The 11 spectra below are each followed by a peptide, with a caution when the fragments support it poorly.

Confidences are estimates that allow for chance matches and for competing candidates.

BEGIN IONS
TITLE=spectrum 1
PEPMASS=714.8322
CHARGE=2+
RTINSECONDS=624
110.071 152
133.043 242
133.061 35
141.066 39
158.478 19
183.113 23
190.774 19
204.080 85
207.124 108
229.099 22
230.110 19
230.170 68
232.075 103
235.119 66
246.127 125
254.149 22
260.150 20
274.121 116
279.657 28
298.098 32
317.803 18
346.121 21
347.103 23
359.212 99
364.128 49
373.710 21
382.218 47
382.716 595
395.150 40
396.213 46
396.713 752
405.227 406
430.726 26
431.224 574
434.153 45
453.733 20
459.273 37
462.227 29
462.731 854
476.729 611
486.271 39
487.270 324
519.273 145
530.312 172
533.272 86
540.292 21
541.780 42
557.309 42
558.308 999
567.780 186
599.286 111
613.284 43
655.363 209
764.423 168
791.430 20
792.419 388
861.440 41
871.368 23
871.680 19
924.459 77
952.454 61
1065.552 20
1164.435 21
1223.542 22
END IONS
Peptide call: [+229.1629]-EQAPHC[+57.0215]IC[+57.0215]AN (0.99)
Intensity explained: 60%
Cleavages seen: 9 of 9
Termini: one end was not made by the enzyme
Marked peaks: 110.071 is imm(H), 133.043 is imm(C(cam)), 133.061 is y1, 204.080 is internal C[+57.0215]A-CO, 207.124 is internal PH-CO, 230.170 is whole tag, 232.075 is internal C[+57.0215]A, 235.119 is internal PH, 246.127 is internal C[+57.0215]I-CO, 274.121 is internal C[+57.0215]I, 298.098 is internal HC[+57.0215], 346.121 is y3-H2O, 347.103 is y3-NH3, 359.212 is b1, 364.128 is y3, 395.150 is internal PHC[+57.0215], 396.713 is b5 2+, 434.153 is internal C[+57.0215]IC[+57.0215], 459.273 is a2, 476.729 is b6 2+, 487.270 is b2, 530.312 is a3, 533.272 is b7 2+, 540.292 is b3-H2O, 558.308 is b3, 613.284 is b8 2+, 655.363 is b4, 764.423 is a5, 792.419 is b5, 871.368 is y7, 924.459 is a6, 952.454 is b6

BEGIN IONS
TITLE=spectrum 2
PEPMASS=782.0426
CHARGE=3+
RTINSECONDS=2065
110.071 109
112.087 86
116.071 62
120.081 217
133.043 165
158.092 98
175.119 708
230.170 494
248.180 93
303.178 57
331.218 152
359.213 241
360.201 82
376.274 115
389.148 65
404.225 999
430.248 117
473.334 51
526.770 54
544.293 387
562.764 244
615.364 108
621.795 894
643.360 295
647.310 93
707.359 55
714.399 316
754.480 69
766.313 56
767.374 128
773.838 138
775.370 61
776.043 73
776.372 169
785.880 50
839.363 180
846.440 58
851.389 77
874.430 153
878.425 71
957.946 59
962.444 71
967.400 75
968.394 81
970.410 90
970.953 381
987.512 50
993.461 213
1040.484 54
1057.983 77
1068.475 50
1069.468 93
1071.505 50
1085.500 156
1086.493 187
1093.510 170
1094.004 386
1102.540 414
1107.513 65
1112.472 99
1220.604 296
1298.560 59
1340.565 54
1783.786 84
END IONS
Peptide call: no peptide assigned

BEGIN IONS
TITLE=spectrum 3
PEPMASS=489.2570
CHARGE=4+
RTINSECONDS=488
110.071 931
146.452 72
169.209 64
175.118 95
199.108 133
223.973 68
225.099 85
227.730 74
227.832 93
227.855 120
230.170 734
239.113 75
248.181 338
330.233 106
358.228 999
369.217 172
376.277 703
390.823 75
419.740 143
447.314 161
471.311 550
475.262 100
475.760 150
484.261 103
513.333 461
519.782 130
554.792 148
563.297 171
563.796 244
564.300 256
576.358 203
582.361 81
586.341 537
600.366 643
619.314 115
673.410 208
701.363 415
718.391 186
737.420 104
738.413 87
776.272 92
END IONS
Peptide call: [+229.1629]-QLDDQSAETHSHK[+229.1629] (0.99)
Intensity explained: 72%
Cleavages seen: 12 of 12
Termini: one end was not made by the enzyme
Marked peaks: 110.071 is imm(H), 225.099 is internal HS, 230.170 is whole tag, 239.113 is internal TH, 330.233 is a1, 358.228 is b1, 369.217 is y4 2+, 376.277 is y1, 419.740 is y5 2+, 471.311 is b2, 475.262 is y6-H2O 2+, 484.261 is y6 2+, 513.333 is y2, 519.782 is y7 2+, 554.792 is y8-NH3 2+, 563.297 is y8 2+, 582.361 is y3-H2O, 586.341 is b3, 600.366 is y3, 701.363 is b4, 737.420 is y4

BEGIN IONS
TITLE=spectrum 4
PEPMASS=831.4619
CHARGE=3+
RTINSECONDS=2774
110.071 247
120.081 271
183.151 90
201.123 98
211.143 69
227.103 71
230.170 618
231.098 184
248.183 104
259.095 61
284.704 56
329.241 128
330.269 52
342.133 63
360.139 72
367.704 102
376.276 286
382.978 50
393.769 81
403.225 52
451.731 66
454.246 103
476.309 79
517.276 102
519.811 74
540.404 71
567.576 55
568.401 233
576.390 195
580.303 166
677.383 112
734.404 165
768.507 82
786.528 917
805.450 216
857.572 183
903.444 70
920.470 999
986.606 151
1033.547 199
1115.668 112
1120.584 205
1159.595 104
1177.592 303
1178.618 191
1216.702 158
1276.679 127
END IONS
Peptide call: [+229.1629]-VFSNGADLSGVTEEAPLK[+229.1629]LS (0.99)
Intensity explained: 77%
Cleavages seen: 15 of 19
Termini: one end was not made by the enzyme
Marked peaks: 120.081 is imm(F), 183.151 is internal PL-CO, 201.123 is y2-H2O, 211.143 is internal PL, 230.170 is whole tag, 231.098 is internal TE, 259.095 is internal EE, 329.241 is b1, 342.133 is internal TEE-H2O, 360.139 is internal TEE, 393.769 is y5 2+, 476.309 is b2, 568.401 is internal PLK[+229.1629], 576.390 is y3, 677.383 is b4, 734.404 is b5, 768.507 is y5-H2O, 786.528 is y5, 805.450 is b6, 857.572 is y6, 903.444 is b7-NH3, 920.470 is b7, 986.606 is y7, 1033.547 is b8, 1115.668 is y8, 1120.584 is b9, 1159.595 is b10-H2O, 1177.592 is b10, 1216.702 is y9, 1276.679 is b11

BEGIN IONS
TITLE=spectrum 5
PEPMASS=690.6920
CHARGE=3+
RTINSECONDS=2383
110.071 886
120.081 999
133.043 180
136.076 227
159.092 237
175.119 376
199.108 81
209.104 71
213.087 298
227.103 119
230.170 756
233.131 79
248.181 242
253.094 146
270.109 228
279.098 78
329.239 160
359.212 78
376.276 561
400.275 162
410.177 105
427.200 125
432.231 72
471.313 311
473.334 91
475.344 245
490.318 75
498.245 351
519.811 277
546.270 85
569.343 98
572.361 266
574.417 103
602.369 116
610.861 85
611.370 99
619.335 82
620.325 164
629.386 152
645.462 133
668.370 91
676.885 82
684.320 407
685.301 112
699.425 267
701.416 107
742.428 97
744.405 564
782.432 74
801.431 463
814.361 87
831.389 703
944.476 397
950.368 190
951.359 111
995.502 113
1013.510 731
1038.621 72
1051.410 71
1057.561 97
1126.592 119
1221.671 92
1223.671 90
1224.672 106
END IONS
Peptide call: [+229.1629]-VAATGDGPDIIFWAHDR (0.99)
Intensity explained: 67%
Cleavages seen: 14 of 16
Termini: one end was not made by the enzyme
Marked peaks: 110.071 is imm(H), 120.081 is imm(F), 159.092 is imm(W), 175.119 is y1, 209.104 is internal AH, 213.087 is internal PD, 230.170 is whole tag, 253.094 is internal HD, 270.109 is internal DGP, 329.239 is b1, 400.275 is b2, 410.177 is y3-NH3, 427.200 is y3, 471.313 is b3, 498.245 is y4, 572.361 is b4, 611.370 is b5-H2O, 629.386 is b5, 684.320 is y5, 744.405 is b6, 801.431 is b7, 814.361 is y6-NH3, 831.389 is y6, 944.476 is y7, 995.502 is b9-H2O, 1013.510 is b9, 1057.561 is y8, 1126.592 is b10, 1221.671 is b11-H2O

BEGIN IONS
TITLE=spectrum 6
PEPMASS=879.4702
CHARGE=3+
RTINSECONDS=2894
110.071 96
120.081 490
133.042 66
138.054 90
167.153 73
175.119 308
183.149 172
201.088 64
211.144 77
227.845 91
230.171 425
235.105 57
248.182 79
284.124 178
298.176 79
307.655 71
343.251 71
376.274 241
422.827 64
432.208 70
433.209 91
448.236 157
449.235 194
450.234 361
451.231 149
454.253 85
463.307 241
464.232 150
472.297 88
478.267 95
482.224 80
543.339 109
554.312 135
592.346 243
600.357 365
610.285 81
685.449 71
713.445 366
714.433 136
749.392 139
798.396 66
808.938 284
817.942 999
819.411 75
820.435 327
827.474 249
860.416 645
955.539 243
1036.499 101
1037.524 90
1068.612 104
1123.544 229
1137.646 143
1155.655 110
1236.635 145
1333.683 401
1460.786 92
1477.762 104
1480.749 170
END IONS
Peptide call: [+229.1629]-LEAGINQLSFPLSSEPIQGSYR selected as M+1 (0.99)
Intensity explained: 45%
Cleavages seen: 16 of 21
Marked peaks: 120.081 is imm(F), 175.119 is y1, 230.171 is whole tag, 298.176 is internal PLS, 343.251 is b1, 464.232 is y4-H2O, 472.297 is b2, 543.339 is b3, 600.357 is b4, 610.285 is y5, 685.449 is a5, 713.445 is b5, 820.435 is y7, 827.474 is b6, 955.539 is b7, 1036.499 is y9, 1068.612 is b8, 1123.544 is y10, 1137.646 is b9-H2O, 1155.655 is b9, 1236.635 is y11, 1333.683 is y12, 1480.749 is y13

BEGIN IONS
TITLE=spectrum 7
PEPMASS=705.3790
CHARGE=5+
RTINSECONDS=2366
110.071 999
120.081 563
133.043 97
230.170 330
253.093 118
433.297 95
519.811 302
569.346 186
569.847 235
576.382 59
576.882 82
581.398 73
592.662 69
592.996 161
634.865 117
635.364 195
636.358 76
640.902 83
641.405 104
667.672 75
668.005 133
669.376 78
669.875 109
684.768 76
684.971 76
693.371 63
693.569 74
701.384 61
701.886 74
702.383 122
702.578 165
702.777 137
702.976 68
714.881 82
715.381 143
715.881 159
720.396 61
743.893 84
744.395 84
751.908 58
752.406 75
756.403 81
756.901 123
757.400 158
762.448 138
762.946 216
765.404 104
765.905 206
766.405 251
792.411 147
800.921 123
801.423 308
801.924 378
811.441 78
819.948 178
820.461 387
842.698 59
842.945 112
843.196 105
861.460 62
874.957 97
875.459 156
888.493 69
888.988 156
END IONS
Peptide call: [+229.1629]-LVRPEVDVMC[+57.0215]TAFHDNEE[+57.0215]TFLK[+229.1629]K[+229.1629] (0.20); [+229.1629]-LVRPEVDVMC[+57.0215]TAFHDNE[+57.0215]ETFLK[+229.1629]K[+229.1629] (0.05); [+229.1629]-LVRPEVDVMC[+57.0215]TAFH[+57.0215]DNEETFLK[+229.1629]K[+229.1629] (0.05)
Positional isomers that this scan does not fully resolve.
Marked peaks (top candidate): 110.071 is imm(H), 120.081 is imm(F), 133.043 is imm(C(cam)), 230.170 is whole tag, 519.811 is b7 2+, 569.346 is b8 2+, 569.847 is b8 2+ iso1, 581.398 is b3-NH3, 592.662 is y10 3+, 634.865 is b9 2+, 640.902 is y6 2+, 641.405 is y6 2+ iso1, 714.881 is b10 2+, 756.403 is b11-H2O 2+, 756.901 is b11-H2O 2+ iso1, 757.400 is b11-H2O 2+ iso2, 762.448 is y8 2+, 762.946 is y8 2+ iso1, 765.404 is b11 2+, 792.411 is b12-NH3 2+, 800.921 is b12 2+, 811.441 is y9-NH3 2+, 888.493 is y10 2+

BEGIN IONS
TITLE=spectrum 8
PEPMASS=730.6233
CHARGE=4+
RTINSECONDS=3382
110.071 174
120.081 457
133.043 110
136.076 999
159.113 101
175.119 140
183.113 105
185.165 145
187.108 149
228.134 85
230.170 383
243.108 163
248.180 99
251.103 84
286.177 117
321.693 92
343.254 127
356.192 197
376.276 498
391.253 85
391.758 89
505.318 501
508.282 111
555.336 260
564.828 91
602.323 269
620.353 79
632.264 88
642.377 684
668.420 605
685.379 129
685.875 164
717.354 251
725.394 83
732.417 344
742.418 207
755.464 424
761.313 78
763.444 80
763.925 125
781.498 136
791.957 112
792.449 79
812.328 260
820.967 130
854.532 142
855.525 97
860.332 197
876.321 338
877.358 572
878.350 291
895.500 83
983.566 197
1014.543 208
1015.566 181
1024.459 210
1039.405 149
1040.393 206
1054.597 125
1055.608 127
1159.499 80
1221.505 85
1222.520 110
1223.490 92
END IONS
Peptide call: RM[+15.9949]PC[+57.0215]AEDYLSVVLNQLC[+57.0215]VLHEK[+229.1629] (0.70); RMP[+15.9949]C[+57.0215]AEDYLSVVLNQLC[+57.0215]VLHEK[+229.1629] (0.30)
Positional isomers that this scan does not fully resolve.
Marked peaks (top candidate): 110.071 is imm(H), 133.043 is imm(C(cam)), 136.076 is imm(Y), 230.170 is whole tag, 286.177 is internal SVV, 321.693 is y3 2+, 356.192 is internal LNQ, 376.276 is y1, 505.318 is y2, 632.264 is b5, 642.377 is y3, 685.379 is y9 2+, 755.464 is y4, 761.313 is b6, 854.532 is y5, 1039.405 is b8, 1221.505 is b10-H2O

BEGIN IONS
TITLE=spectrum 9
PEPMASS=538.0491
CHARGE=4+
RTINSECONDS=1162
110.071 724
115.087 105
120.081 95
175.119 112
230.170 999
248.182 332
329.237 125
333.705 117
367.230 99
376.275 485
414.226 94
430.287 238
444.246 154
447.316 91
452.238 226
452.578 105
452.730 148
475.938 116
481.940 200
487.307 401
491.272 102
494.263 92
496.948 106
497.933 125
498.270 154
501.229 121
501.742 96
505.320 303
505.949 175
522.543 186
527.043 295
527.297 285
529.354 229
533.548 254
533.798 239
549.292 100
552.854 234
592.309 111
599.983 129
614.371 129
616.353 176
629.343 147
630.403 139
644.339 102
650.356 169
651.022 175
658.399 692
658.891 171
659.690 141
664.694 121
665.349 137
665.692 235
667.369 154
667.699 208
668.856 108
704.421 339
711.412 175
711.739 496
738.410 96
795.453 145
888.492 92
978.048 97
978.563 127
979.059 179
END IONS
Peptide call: [+229.1629]-VTVEHPDK[+229.1629]LEEK[+229.1629] and a calcium ion in place of two protons (+37.947 Da), position not fixed by the fragments (0.90)
Marked peaks: 110.071 is imm(H), 230.170 is whole tag, 329.237 is b1, 376.275 is y1, 430.287 is b2, 487.307 is y2-H2O, 497.933 is y8 3+, 498.270 is y8 3+ iso1, 505.320 is y2, 505.949 is b9 3+, 529.354 is b3, 533.548 is prec-H2O 4+, 533.798 is prec-NH3 4+, 552.854 is y5 2+, 616.353 is y3-H2O, 629.343 is y6 2+, 630.403 is a4, 658.399 is b4, 668.856 is y7-H2O 2+, 795.453 is b5

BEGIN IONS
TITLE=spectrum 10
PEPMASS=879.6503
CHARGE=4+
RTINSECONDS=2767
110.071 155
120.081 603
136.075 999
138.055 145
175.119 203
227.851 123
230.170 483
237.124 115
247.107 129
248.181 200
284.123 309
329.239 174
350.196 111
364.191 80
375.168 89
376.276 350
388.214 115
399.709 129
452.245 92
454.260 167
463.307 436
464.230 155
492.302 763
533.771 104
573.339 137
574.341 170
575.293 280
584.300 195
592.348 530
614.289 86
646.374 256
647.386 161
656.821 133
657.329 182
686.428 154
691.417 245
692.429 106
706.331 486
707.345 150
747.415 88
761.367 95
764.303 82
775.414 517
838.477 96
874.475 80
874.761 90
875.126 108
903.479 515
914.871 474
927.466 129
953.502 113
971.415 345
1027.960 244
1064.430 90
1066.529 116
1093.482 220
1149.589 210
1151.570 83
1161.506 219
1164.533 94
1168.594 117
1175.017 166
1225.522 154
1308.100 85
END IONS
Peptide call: [+229.1629]-VYPGEQYTYMLLATEEQSPGEGDGNC[+57.0215]VTR with a sodium ion in place of a proton (+21.982 Da); the site is not settled (0.90)
Marked peaks: 136.075 is imm(Y), 175.119 is y1, 230.170 is whole tag, 284.123 is internal PGE, 329.239 is b1, 492.302 is b2, 646.374 is b4, 706.331 is y6, 764.303 is y14 2+, 775.414 is b5, 903.479 is b6, 914.871 is y17 2+, 971.415 is y18 2+, 1027.960 is y19 2+, 1064.430 is y10, 1066.529 is b7, 1093.482 is y20 2+, 1149.589 is b8-H2O, 1161.506 is y11, 1175.017 is y21 2+, 1225.522 is y22 2+

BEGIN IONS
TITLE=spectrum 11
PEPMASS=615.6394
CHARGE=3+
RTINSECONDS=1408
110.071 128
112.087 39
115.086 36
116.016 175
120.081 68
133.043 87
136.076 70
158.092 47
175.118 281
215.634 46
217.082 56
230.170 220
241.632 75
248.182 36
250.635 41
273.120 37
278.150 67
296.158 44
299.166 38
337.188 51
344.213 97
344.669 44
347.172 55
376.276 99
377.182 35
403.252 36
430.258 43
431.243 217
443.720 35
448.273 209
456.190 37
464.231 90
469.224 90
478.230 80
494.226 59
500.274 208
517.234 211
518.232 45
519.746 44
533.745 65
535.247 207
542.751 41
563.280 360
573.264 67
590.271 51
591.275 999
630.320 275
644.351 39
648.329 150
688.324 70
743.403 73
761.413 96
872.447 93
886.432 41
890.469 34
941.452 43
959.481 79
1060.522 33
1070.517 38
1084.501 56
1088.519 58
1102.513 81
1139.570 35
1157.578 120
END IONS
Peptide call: [+229.1629]-NSC[+57.0215]PPTSE[-18.0106]LLGTSDR (0.50); [+229.1629]-NSC[+57.0215]PPTS[-18.0106]ELLGTSDR (0.40)
Positional isomers that this scan does not fully resolve.
Marked peaks (top candidate): 112.087 is imm(R-NH3), 133.043 is imm(C(cam)), 158.092 is y1-NH3, 175.118 is y1, 230.170 is whole tag, 273.120 is y2-NH3, 278.150 is internal PPT-H2O, 296.158 is internal PPT, 344.213 is b1, 377.182 is y3, 403.252 is a2, 431.243 is b2, 456.190 is internal C[+57.0215]PPT, 478.230 is y4, 494.226 is internal PPTSE[-18.0106], 517.234 is y5-H2O, 535.247 is y5, 563.280 is a3, 573.264 is b3-H2O, 591.275 is b3, 630.320 is y6-H2O, 648.329 is y6, 688.324 is b4, 743.403 is y7-H2O, 761.413 is y7, 872.447 is y8, 886.432 is b6, 959.481 is y9, 1060.522 is y10, 1084.501 is b8, 1139.570 is y11-H2O, 1157.578 is y11

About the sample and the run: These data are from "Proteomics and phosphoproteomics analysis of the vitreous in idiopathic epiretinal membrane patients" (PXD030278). The biological source of the sample is Homo sapiens. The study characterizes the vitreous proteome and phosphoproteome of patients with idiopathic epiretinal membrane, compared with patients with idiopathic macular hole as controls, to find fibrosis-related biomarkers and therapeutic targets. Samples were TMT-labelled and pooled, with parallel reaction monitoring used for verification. Experimental condition: material: vitreous humor. The peptides come from proteins digested with trypsin. The fragmentation method was HCD, and the measurements were made on Orbitrap Exploris 480.